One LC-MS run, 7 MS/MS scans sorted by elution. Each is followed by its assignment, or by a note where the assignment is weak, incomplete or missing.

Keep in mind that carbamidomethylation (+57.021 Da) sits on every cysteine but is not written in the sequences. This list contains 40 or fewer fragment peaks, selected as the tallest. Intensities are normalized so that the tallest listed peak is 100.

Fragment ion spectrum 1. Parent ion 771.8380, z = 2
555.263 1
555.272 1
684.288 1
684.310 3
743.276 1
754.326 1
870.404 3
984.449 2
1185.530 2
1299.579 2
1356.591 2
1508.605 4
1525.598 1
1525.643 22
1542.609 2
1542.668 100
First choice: WGNSNNSVENHQ[Deamidated]R
Estimated confidence: 25%
Alternative assignments: WGNSNNSVEN[Deamidated]HQR (confidence 15%); none of these (confidence 60%)
Peaks accounted for under the best match:
555.263 1 y4
555.272 1 n/a
684.288 1 n/a
684.310 3 y5
743.276 1 b7-NH3
754.326 1 n/a
870.404 3 y7
984.449 2 y8
1185.530 2 y10
1299.579 2 y11
1356.591 2 y12
1508.605 4 n/a
1525.598 1 n/a
1525.643 22 n/a
1542.609 2 n/a
1542.668 100 precursor

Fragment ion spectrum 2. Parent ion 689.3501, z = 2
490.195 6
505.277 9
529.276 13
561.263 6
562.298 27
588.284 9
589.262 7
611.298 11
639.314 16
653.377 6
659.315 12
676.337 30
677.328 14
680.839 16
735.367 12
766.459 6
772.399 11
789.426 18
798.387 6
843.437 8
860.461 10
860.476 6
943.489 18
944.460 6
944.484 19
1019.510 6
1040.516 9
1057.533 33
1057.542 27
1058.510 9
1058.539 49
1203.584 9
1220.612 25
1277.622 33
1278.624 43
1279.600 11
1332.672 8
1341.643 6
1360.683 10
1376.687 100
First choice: VGYNTAIN[Ammonia-loss]GPFNK
Estimated confidence: 20%
Alternative assignments: VGYN[Ammonia-loss]TAINGPFNK (confidence 20%); none of these (confidence 60%)
Peaks accounted for under the best match:
490.195 6 n/a
505.277 9 y4
529.276 13 n/a
561.263 6 n/a
562.298 27 y5
588.284 9 n/a
589.262 7 b6-NH3
611.298 11 y11²⁺
639.314 16 n/a
653.377 6 n/a
659.315 12 y6
676.337 30 n/a
677.328 14 n/a
680.839 16 n/a
735.367 12 n/a
766.459 6 n/a
772.399 11 y7
789.426 18 n/a
798.387 6 n/a
843.437 8 y8
860.461 10 n/a
860.476 6 n/a
943.489 18 n/a
944.460 6 n/a
944.484 19 y9
1019.510 6 n/a
1040.516 9 y10-H2O
1057.533 33 n/a
1057.542 27 n/a
1058.510 9 n/a
1058.539 49 n/a
1203.584 9 y11-H2O
1220.612 25 n/a
1277.622 33 n/a
1278.624 43 y12
1279.600 11 n/a
1332.672 8 n/a
1341.643 6 n/a
1360.683 10 n/a
1376.687 100 n/a

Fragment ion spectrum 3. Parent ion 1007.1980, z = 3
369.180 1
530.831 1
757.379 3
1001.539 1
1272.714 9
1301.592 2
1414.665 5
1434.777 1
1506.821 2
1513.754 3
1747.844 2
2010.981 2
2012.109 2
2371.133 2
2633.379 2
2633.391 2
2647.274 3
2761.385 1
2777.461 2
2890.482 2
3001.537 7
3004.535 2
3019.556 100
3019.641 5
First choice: ELGSPSQ[Deamidated]KSDDGVLVAYPN[Deamidated]PAKDYLIIK
Estimated confidence: 80%
Alternative assignments: none of these (confidence 20%)
Peaks accounted for:
369.180 1 b4-H2O
530.831 1 y9²⁺
757.379 3 b15²⁺
1001.539 1 n/a
1272.714 9 y11
1301.592 2 b13
1414.665 5 b14
1434.777 1 n/a
1506.821 2 y13
1513.754 3 b15
1747.844 2 b17
2010.981 2 n/a
2012.109 2 n/a
2371.133 2 b23
2633.379 2 y24
2633.391 2 n/a
2647.274 3 b25
2761.385 1 n/a
2777.461 2 y26
2890.482 2 y27
3001.537 7 n/a
3004.535 2 n/a
3019.556 100 precursor
3019.641 5 n/a

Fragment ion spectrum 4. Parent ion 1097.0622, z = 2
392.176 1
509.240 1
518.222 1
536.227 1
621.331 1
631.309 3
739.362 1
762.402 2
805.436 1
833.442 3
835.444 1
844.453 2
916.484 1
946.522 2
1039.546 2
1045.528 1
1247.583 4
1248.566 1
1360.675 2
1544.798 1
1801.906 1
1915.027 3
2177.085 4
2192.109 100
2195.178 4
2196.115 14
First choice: DYLGSILAISDEAGNKLEQ[Deamidated]R
Estimated confidence: 50%
Alternative assignments: DYLGSILAISDEAGN[Deamidated]KLEQR (confidence 35%)
Peaks accounted for under the best match:
392.176 1 b3
509.240 1 n/a
518.222 1 b5-H2O
536.227 1 b5
621.331 1 n/a
631.309 3 b6-H2O
739.362 1 n/a
762.402 2 b7
805.436 1 n/a
833.442 3 b8
835.444 1 n/a
844.453 2 n/a
916.484 1 y8
946.522 2 b9
1039.546 2 y19²⁺
1045.528 1 y9
1247.583 4 y11
1248.566 1 n/a
1360.675 2 y12
1544.798 1 y14
1801.906 1 y17
1915.027 3 y18
2177.085 4 n/a
2192.109 100 n/a
2195.178 4 n/a
2196.115 14 n/a

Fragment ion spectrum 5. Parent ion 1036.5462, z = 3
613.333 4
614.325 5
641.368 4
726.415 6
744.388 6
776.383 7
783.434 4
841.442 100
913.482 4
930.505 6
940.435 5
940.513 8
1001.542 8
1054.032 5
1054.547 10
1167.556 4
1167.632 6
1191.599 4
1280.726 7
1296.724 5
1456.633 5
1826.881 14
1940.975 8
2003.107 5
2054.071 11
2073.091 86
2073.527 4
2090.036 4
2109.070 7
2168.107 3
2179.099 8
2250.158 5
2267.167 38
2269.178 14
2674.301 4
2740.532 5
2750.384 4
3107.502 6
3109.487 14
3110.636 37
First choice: AIINSNLGFAPSNN[Deamidated]GENIILNVPPLTEER
Estimated confidence: 60%
Alternative assignments: AIINSNLGFAPSNNGEN[Deamidated]IILNVPPLTEER (confidence 15%); AIINSNLGFAPSN[Deamidated]NGENIILNVPPLTEER (confidence 10%)
Peaks accounted for under the best match:
613.333 4 b6
614.325 5 n/a
641.368 4 n/a
726.415 6 b7
744.388 6 y6
776.383 7 n/a
783.434 4 b8
841.442 100 y7
913.482 4 b9-NH3
930.505 6 b9
940.435 5 n/a
940.513 8 y8
1001.542 8 b10
1054.032 5 y19²⁺
1054.547 10 y9
1167.556 4 n/a
1167.632 6 y10
1191.599 4 y22²⁺
1280.726 7 y11
1296.724 5 n/a
1456.633 5 n/a
1826.881 14 n/a
1940.975 8 b19
2003.107 5 n/a
2054.071 11 b20
2073.091 86 n/a
2073.527 4 n/a
2090.036 4 y19-NH3
2109.070 7 n/a
2168.107 3 b21
2179.099 8 n/a
2250.158 5 b22-NH3
2267.167 38 b22
2269.178 14 n/a
2674.301 4 n/a
2740.532 5 n/a
2750.384 4 n/a
3107.502 6 n/a
3109.487 14 n/a
3110.636 37 n/a

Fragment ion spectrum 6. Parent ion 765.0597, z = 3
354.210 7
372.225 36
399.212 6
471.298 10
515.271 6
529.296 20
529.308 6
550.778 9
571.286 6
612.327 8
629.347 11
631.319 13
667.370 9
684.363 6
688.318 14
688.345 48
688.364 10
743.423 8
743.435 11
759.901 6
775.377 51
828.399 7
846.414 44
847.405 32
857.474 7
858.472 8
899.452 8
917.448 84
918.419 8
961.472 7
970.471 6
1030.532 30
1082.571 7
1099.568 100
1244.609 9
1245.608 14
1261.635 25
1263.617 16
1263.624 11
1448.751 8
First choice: ITSQVTLNGNAYIAASGCVPQK isolated at M+1
Estimated confidence: 70%
Alternative assignments: ITSQVTLN[Deamidated]GNAYIAASGCVPQK (confidence 10%); ITSQVTLNGN[Deamidated]AYIAASGCVPQK (confidence 10%)
Peaks accounted for under the best match:
354.210 7 n/a
372.225 36 y3
399.212 6 n/a
471.298 10 y4
515.271 6 n/a
529.296 20 b5
529.308 6 n/a
550.778 9 n/a
571.286 6 n/a
612.327 8 b6-H2O
629.347 11 n/a
631.319 13 y5
667.370 9 n/a
684.363 6 n/a
688.318 14 n/a
688.345 48 y6
688.364 10 n/a
743.423 8 n/a
743.435 11 b7
759.901 6 n/a
775.377 51 y7
828.399 7 y8-H2O
846.414 44 y8
847.405 32 n/a
857.474 7 b8
858.472 8 b8+i
899.452 8 y9-H2O
917.448 84 y9
918.419 8 n/a
961.472 7 n/a
970.471 6 n/a
1030.532 30 y10
1082.571 7 n/a
1099.568 100 b11
1244.609 9 b12-H2O
1245.608 14 b12-NH3
1261.635 25 n/a
1263.617 16 n/a
1263.624 11 n/a
1448.751 8 n/a

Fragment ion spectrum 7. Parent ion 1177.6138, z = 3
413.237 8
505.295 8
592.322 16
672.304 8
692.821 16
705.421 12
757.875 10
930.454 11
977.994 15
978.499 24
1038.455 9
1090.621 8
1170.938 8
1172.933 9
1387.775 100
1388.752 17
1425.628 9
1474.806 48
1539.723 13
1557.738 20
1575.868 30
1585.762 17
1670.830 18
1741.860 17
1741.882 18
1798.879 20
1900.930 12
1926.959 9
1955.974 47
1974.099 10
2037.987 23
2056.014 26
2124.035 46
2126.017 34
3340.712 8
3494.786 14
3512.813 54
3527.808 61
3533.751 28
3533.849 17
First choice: GVPPCNNSQ[Deamidated]LQFTLLANVTSPTVNSAILSATSVK isolated at M+1
Estimated confidence: 70%
Alternative assignments: GVPPCNNSQ[Deamidated]LQFTLLAN[Deamidated]VTSPTVNSAILSATSVK (confidence 5%); none of these (confidence 25%)
Peaks accounted for under the best match:
413.237 8 n/a
505.295 8 y5
592.322 16 y6
672.304 8 n/a
692.821 16 n/a
705.421 12 y7
757.875 10 n/a
930.454 11 n/a
977.994 15 n/a
978.499 24 n/a
1038.455 9 n/a
1090.621 8 y11
1170.938 8 n/a
1172.933 9 n/a
1387.775 100 y14
1388.752 17 n/a
1425.628 9 n/a
1474.806 48 y15
1539.723 13 b14-H2O
1557.738 20 b14
1575.868 30 y16
1585.762 17 n/a
1670.830 18 b15
1741.860 17 b16
1741.882 18 n/a
1798.879 20 n/a
1900.930 12 n/a
1926.959 9 n/a
1955.974 47 n/a
1974.099 10 n/a
2037.987 23 b19-H2O
2056.014 26 b19
2124.035 46 n/a
2126.017 34 b20-NH3
3340.712 8 n/a
3494.786 14 n/a
3512.813 54 n/a
3527.808 61 n/a
3533.751 28 n/a
3533.849 17 n/a

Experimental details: This one is from Chryseobacterium nematophagum. Conditions of this sample: material: culture supernatant (secreted proteins); genotype: wild type; time: overnight culture; extract: TCA precipitation. The proteins had been digested by trypsin. The instrument used was timsTOF HT.